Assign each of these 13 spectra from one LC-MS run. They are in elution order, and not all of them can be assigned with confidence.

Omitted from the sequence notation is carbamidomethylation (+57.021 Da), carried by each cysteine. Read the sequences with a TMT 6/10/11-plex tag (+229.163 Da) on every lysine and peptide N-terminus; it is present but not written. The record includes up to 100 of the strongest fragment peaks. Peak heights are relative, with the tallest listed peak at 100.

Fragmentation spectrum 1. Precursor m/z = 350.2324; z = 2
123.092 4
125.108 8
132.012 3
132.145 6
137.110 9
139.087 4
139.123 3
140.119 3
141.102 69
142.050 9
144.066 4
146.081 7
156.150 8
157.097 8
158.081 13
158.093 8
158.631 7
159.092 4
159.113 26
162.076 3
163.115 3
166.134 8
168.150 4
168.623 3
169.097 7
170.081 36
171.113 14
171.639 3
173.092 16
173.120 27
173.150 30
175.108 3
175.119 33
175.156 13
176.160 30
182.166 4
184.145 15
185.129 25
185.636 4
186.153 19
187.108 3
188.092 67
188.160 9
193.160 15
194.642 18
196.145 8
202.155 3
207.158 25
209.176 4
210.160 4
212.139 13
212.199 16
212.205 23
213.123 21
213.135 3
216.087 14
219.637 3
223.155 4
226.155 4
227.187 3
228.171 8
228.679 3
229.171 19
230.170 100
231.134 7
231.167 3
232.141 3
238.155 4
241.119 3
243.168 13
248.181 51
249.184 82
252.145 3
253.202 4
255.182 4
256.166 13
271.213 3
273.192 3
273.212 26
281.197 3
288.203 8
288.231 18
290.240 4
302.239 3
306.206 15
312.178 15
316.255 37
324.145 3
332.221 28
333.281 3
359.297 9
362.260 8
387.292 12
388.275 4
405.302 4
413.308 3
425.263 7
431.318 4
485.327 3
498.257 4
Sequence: unknown
Measured neutral mass: 698.450 Da

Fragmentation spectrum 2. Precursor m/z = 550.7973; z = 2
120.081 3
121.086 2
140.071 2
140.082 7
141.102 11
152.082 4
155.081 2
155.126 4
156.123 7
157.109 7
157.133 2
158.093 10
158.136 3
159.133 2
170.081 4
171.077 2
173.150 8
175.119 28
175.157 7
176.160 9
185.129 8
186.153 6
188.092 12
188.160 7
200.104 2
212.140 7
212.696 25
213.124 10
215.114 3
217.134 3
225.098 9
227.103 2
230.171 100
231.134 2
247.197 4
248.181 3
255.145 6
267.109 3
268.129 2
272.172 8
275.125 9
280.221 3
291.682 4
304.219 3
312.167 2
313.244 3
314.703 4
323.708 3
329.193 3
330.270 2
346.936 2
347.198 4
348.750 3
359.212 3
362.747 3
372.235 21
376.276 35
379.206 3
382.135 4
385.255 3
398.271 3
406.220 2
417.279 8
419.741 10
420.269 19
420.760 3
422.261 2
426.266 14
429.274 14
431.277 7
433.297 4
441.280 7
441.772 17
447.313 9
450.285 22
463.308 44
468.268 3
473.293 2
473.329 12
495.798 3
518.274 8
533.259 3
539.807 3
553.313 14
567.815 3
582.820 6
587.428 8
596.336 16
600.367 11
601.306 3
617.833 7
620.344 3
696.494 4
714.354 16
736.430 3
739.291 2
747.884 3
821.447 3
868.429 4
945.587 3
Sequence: no confident match
Measured neutral mass: 1099.580 Da

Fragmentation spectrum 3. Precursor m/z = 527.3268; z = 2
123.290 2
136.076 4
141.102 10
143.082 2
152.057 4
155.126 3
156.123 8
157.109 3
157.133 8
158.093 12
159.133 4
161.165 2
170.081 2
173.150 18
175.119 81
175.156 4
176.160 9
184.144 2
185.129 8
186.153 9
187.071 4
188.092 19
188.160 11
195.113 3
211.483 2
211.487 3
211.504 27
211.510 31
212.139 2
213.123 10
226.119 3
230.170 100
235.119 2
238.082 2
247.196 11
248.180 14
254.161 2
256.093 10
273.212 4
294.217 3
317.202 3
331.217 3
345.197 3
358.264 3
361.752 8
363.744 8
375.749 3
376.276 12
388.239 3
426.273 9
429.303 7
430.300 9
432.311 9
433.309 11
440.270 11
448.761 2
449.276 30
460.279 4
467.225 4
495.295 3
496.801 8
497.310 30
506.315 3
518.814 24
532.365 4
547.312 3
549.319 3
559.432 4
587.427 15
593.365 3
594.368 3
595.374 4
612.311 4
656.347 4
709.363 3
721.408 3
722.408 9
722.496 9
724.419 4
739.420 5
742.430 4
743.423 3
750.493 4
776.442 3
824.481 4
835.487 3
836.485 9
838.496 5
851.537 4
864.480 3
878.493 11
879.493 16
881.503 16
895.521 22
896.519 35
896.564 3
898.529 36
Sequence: no reliable match
Measured neutral mass: 1052.639 Da

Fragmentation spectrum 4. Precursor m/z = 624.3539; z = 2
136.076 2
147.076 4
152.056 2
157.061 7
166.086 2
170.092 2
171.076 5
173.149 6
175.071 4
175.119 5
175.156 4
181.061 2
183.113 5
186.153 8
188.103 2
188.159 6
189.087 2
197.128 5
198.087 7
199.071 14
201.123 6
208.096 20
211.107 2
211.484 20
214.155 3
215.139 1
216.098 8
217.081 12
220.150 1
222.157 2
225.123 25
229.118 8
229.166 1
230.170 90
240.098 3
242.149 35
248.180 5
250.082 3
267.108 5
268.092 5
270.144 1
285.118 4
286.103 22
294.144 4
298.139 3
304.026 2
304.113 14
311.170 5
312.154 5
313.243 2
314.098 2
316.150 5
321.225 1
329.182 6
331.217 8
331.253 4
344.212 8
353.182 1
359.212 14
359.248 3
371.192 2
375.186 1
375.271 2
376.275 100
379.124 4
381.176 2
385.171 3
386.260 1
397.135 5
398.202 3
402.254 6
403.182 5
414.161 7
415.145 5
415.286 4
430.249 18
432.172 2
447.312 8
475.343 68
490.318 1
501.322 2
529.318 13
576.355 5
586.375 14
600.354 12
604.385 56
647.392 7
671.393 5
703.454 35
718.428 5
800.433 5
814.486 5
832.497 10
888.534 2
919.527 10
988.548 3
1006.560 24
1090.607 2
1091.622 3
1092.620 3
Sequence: no peptide assigned
Measured neutral mass: 1246.693 Da

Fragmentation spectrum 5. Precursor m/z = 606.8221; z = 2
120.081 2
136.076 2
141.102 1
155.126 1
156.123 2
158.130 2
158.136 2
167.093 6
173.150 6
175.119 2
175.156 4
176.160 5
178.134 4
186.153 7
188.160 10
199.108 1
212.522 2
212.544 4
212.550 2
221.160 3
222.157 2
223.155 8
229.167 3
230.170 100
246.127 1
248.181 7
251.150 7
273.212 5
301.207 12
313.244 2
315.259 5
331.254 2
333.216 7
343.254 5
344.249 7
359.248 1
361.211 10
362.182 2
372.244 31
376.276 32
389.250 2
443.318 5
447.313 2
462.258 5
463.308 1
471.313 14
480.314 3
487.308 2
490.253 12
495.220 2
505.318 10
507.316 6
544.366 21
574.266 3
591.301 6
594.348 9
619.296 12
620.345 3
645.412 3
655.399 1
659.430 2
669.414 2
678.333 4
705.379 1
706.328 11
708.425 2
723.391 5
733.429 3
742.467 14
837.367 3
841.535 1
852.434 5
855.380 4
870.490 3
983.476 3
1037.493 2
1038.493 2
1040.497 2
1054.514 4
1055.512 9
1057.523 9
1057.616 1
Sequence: no peptide assigned
Measured neutral mass: 1211.630 Da
Seems to contain ions of: AAVPTPAK (2+), giving b(2) 372.24, y(1) 376.28, y(2) 447.31, b(3) 471.31, y(3) 544.37, y(4) 645.41, b(5) 669.41, y(5) 742.47, y(6) 841.54

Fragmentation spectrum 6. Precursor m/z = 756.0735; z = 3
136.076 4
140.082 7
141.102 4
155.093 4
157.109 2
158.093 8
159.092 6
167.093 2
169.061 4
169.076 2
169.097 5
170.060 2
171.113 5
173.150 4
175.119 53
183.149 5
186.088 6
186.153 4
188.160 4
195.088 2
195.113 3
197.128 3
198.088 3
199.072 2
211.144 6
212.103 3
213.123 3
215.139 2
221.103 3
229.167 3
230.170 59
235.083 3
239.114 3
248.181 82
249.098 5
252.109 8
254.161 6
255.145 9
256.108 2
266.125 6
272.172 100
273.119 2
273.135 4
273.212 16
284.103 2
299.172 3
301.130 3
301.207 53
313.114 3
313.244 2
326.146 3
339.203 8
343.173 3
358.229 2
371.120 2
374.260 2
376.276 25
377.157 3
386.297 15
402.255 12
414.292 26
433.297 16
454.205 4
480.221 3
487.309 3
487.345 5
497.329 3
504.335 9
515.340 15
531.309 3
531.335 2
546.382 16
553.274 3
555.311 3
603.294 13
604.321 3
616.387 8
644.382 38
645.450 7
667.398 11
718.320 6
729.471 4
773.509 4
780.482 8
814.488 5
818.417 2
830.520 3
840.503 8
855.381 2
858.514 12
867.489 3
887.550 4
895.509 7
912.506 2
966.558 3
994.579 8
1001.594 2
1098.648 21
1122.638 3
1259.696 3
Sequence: none found
Measured neutral mass: 2265.199 Da

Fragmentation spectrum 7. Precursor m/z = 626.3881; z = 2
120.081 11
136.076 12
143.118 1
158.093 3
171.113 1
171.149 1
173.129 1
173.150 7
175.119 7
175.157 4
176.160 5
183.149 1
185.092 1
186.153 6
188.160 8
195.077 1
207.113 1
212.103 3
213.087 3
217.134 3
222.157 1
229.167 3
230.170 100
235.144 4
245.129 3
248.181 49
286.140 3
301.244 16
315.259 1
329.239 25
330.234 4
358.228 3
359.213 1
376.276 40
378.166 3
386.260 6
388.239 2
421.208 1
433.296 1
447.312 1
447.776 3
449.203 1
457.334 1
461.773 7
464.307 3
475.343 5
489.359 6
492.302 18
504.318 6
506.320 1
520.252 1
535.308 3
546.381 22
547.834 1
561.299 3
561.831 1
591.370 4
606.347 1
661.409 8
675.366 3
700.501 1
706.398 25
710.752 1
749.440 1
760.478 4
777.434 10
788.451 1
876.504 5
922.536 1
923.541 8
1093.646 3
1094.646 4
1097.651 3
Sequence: LYEAAVK
Confidence: tentative, 40%
Close rivals: something unlisted - tentative, 60%
Measured neutral mass: 1250.762 Da
Annotated peaks:
* 136.08 = immonium Y
* 230.17 = tag ion
* 315.26 = a(1)
* 376.28 = y(1)
* 457.33 = y(2)-18
* 475.34 = y(2)
* 506.32 = b(2)
* 546.38 = y(3)
* 706.40 = b(4)
* 749.44 = a(5)
* 777.43 = b(5)
* 876.50 = b(6)

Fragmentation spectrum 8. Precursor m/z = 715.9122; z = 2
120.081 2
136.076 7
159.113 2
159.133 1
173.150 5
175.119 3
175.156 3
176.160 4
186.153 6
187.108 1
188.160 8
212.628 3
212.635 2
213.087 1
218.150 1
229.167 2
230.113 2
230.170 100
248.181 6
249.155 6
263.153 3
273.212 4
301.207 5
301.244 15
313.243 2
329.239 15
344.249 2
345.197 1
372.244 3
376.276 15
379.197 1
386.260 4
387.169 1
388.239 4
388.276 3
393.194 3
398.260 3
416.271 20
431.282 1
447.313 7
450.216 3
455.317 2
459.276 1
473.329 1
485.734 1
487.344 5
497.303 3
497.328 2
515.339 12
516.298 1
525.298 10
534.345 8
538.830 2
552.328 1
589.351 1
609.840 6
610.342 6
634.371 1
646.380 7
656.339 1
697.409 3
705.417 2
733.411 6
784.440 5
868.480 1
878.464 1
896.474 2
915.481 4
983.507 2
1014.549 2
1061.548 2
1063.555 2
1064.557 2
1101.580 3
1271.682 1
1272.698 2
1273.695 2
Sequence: unidentified
Measured neutral mass: 1429.810 Da

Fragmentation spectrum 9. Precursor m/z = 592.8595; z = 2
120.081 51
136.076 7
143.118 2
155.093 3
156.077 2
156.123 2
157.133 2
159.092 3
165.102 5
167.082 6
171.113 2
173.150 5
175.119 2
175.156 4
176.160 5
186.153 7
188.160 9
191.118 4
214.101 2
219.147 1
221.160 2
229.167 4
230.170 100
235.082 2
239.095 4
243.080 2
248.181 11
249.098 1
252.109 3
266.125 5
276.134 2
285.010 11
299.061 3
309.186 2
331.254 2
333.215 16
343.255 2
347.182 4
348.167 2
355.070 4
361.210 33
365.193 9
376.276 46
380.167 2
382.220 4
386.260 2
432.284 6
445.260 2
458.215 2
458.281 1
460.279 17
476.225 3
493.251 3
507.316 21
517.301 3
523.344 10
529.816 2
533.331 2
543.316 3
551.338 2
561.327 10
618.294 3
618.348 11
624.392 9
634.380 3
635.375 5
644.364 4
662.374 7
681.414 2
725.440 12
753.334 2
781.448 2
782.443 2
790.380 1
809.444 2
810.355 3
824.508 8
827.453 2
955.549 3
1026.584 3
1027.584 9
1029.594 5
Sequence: no peptide assigned
Measured neutral mass: 1183.704 Da

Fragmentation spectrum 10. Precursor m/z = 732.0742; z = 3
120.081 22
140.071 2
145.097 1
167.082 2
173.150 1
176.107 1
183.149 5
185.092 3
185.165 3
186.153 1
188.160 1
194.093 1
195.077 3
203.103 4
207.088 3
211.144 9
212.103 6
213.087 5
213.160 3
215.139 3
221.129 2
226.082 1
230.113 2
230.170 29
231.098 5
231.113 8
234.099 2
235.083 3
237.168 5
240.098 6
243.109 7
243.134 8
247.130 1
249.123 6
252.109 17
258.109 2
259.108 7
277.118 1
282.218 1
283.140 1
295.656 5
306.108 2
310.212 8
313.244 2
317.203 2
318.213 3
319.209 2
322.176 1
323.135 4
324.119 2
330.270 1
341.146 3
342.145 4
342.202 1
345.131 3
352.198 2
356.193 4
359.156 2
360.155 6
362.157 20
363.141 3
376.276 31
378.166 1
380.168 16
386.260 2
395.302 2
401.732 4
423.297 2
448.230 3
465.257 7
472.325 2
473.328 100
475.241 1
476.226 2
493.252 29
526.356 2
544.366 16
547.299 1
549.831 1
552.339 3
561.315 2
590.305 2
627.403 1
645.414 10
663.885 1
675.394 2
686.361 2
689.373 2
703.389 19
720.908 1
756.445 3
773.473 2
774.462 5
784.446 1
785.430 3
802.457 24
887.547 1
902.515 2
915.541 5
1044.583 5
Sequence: not identified
Measured neutral mass: 2193.201 Da

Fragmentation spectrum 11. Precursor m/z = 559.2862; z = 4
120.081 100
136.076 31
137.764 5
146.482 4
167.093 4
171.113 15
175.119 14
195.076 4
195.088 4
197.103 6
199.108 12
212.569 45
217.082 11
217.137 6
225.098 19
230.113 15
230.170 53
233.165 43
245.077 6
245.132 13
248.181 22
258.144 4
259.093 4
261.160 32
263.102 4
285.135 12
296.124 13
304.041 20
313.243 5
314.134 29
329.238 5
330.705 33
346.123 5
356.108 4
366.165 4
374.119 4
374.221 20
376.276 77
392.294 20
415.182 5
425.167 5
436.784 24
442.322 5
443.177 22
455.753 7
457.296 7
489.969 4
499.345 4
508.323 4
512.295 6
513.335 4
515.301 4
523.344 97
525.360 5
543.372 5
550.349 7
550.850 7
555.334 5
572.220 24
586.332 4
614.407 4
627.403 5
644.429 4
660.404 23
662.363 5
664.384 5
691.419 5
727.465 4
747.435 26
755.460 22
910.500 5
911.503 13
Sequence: not identified
Measured neutral mass: 2233.116 Da

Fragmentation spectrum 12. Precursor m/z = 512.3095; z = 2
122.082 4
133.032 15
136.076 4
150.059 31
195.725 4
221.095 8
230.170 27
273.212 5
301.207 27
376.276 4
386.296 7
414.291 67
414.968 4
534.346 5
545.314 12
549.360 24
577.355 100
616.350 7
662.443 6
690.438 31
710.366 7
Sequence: unidentified
Measured neutral mass: 1022.604 Da

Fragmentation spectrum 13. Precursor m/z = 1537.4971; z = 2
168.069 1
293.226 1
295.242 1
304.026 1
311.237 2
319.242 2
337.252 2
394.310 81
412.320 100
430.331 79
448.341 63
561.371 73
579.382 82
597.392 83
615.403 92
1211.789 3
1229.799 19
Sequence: no reliable match
Measured neutral mass: 3072.980 Da

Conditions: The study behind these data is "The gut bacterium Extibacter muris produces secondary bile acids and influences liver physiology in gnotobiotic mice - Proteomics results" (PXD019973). Species sampled: Mus musculus. Recorded for this sample: material: liver. The protease used was trypsin. These spectra were measured on Q Exactive HF.